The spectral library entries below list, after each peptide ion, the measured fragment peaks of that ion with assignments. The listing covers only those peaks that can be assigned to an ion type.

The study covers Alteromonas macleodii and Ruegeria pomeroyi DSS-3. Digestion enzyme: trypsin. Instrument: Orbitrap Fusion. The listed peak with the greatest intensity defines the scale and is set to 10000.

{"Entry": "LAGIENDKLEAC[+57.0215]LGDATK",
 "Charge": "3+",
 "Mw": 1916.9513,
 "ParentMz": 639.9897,
 "peakList": [[155.081, 698, "internal AT-H2O"], [157.133, 10000, "a2"], [171.113, 1978, "internal GI"], [173.092, 1368, "internal AT"], [185.128, 7095, "b2"], [201.087, 1183, "internal EA"], [226.082, 766, "internal EN-H2O"], [230.149, 655, "y2-H2O"], [242.150, 5908, "b3"], [243.133, 776, "internal IE"], [244.092, 747, "internal EN"], [244.129, 1232, "internal DK"], [248.160, 2747, "y2"], [300.155, 704, "internal GIE"], [319.197, 3997, "y3"], [341.108, 818, "internal END-H2O"], [359.118, 674, "internal END"], [434.223, 1235, "y4"], [491.246, 4973, "y5"], [603.312, 1104, "y11^2+"], [604.329, 3093, "y6"], [717.847, 1654, "y13^2+"], [764.359, 3269, "y7"], [773.363, 1936, "y14-H2O^2+"], [782.369, 3389, "y14^2+"], [835.396, 4883, "y8"], [838.908, 672, "y15^2+"], [841.439, 676, "b8"], [858.415, 735, "y16-H2O^2+"], [858.915, 986, "y16-NH3^2+"], [867.421, 6113, "y16^2+"], [902.940, 4006, "y17^2+"], [964.442, 5620, "y9"], [1077.525, 5205, "y10"], [1205.610, 1755, "y11"], [1320.644, 958, "y12"], [1434.688, 753, "y13"]]}
Certainty: 0.99

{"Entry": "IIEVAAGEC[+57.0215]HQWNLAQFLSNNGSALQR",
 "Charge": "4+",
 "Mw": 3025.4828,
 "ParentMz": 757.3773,
 "peakList": [[159.076, 694, "internal SA"], [175.119, 2225, "y1"], [183.113, 1118, "internal LS-H2O"], [185.129, 703, "internal LA"], [187.071, 1079, "internal GE"], [199.180, 10000, "a2"], [200.103, 1263, "internal AQ"], [200.139, 657, "internal NL-CO"], [201.123, 2014, "internal LS"], [227.175, 5894, "b2"], [228.134, 1310, "internal NL"], [229.118, 831, "internal EV"], [243.133, 1367, "internal IE"], [258.106, 842, "internal AGE"], [282.145, 912, "internal EVA-H2O"], [286.151, 684, "y2-NH3"], [299.170, 765, "internal NLA"], [300.153, 886, "internal EVA"], [303.177, 1440, "y2"], [342.203, 796, "internal IEV"], [356.218, 4163, "b3"], [413.243, 812, "internal IEVA"], [416.262, 1539, "y3"], [455.287, 1077, "b4"], [487.298, 1827, "y4"], [574.330, 1603, "y5"], [631.353, 4805, "y6"], [728.373, 682, "y7-NH3"], [745.395, 3215, "y7"], [754.848, 1111, "b13^2+"], [755.351, 1158, "b13^2+ isotope"], [811.396, 1061, "b14^2+"], [842.412, 1050, "y8-NH3"], [859.439, 3362, "y8"], [929.444, 3235, "y9-NH3"], [946.469, 9600, "y9"], [1042.526, 1340, "y18^2+"], [1059.555, 2546, "y10"], [1189.602, 1134, "y11-NH3"], [1206.619, 1750, "y11"]]}
Certainty: 0.99

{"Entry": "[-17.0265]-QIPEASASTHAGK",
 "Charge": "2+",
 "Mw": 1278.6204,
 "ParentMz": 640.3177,
 "peakList": [[197.128, 1110, "a2"], [204.134, 1487, "y2"], [275.171, 1864, "y3"], [298.139, 4280, "internal PEA"], [322.176, 881, "b3"], [385.170, 966, "internal PEAS"], [397.181, 497, "internal ASTH"], [412.229, 1467, "y4"], [451.218, 812, "b4"], [470.728, 380, "y10-H2O^2+"], [513.281, 760, "y5"], [519.253, 1742, "y11-H2O^2+"], [528.258, 10000, "y11^2+"], [600.308, 1929, "y6"], [671.344, 2133, "y7"], [740.365, 479, "y8-H2O"], [758.377, 5039, "y8"], [811.401, 665, "y9-H2O"], [829.415, 6943, "y9"], [940.443, 834, "y10-H2O"], [958.455, 3174, "y10"], [1055.508, 757, "y11"]]}
Certainty: 0.99

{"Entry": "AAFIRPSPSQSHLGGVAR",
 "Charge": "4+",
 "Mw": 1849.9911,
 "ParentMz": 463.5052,
 "peakList": [[158.091, 1026, "y1-NH3"], [175.119, 4951, "y1"], [355.207, 1708, "y7^2+"], [402.243, 869, "y4"], [417.261, 1169, "internal FIR"], [459.267, 10000, "y5"], [483.595, 784, "y14^3+"], [521.290, 1893, "y15^3+"], [546.287, 806, "y11-NH3^2+"], [554.792, 1285, "y11^2+"], [570.312, 4297, "y16^3+"], [572.351, 7007, "y6"], [593.991, 1862, "y17^3+"], [709.408, 1763, "y7"], [796.446, 1398, "y8"]]}
Certainty: 0.99

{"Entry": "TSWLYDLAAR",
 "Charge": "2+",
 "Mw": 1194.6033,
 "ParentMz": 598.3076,
 "peakList": [[158.092, 467, "y1-NH3"], [159.091, 10000, "immonium W"], [161.092, 1235, "a2"], [171.076, 272, "b2-H2O"], [175.119, 2202, "y1"], [189.087, 834, "b2"], [229.131, 285, "y2-NH3"], [246.124, 518, "internal SW-CO"], [246.154, 567, "y2"], [256.108, 321, "internal SW-H2O"], [274.119, 833, "internal SW"], [279.097, 275, "internal YD"], [300.169, 940, "y3-NH3"], [317.193, 891, "y3"], [357.155, 2534, "b3-H2O"], [375.166, 997, "b3"], [387.202, 432, "internal SWL"], [392.184, 640, "internal LYD"], [430.277, 4138, "y4"], [470.240, 279, "b4-H2O"], [495.754, 320, "y8-NH3^2+"], [545.303, 2834, "y5"], [691.339, 372, "y6-NH3"], [708.366, 8237, "y6"], [821.450, 6128, "y7"], [1007.528, 2192, "y8"]]}
Certainty: 0.99